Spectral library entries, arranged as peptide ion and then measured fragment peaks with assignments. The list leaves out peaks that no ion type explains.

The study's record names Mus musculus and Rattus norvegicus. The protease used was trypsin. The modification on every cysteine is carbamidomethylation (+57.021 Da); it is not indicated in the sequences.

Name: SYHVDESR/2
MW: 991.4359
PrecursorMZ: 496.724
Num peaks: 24
110.072 87 H immonium
112.088 3 R-NH3 immonium
136.076 13 Y immonium
158.092 4 y1-NH3+
175.119 13 y1+
209.140 21 HV-CO internal
223.107 51 a2+
237.135 16 HV internal
245.125 6 y2-NH3+
262.150 42 y2+
301.130 6 YH internal
352.160 5 HVD internal
370.150 26 b3-H2O+
371.677 100 y6++
388.162 30 b3+
391.192 28 y3+
453.209 8 y7++
481.201 4 HVDE internal
506.220 54 y4+
588.266 3 y5-NH3+
602.257 3 b5+
605.288 89 y5+
725.317 2 y6-NH3+
742.347 40 y6+
Certainty: very high